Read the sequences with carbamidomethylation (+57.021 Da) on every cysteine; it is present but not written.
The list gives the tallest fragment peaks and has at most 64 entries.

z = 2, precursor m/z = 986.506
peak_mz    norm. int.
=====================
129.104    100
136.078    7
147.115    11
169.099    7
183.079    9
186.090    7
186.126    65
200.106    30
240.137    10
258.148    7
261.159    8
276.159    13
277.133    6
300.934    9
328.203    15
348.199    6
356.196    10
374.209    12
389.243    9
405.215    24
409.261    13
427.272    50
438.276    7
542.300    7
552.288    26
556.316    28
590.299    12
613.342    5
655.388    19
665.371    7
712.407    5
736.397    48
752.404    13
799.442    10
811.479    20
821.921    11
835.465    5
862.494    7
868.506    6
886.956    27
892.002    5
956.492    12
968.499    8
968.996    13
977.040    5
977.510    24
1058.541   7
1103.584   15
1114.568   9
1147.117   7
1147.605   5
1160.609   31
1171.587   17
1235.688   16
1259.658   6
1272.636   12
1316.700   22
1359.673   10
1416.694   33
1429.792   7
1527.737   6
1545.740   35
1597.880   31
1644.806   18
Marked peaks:
* 129.10 = y1-H2O
* 147.12 = y1
* 183.08 = b2-NH3
* 200.11 = b2
* 261.16 = y2
* 328.20 = b3
* 348.20 = internal-FSL
* 405.22 = y4
* 409.26 = b4-H2O
* 427.27 = b4
* 552.29 = y5
* 556.32 = b5
* 613.34 = b6
* 665.37 = y6
* 752.40 = y7
* 886.96 = y18(2+)
* 956.49 = y9
* 1114.57 = y11
* 1171.59 = y12
* 1272.64 = y13
* 1359.67 = y14
* 1416.69 = y15
* 1527.74 = y16-H2O
* 1545.74 = y16
* 1644.81 = y17
Top hit: AQKVEGSTGGTGFSLFGSNK - very strong
Elemental formula: C85H134N24O30
Theoretical neutral mass: 1970.9698 Da
Matched intensity: 50%
Bonds covered: 15 of 19
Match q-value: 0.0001
Precursor neutral mass: 1970.997 Da

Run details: Conditions of this sample: material: bacterial cells; medium: meat simulation medium; time: exponential growth phase. The proteins underwent trypsin digestion. Spectra were recorded on Q Exactive HF-X using HCD fragmentation.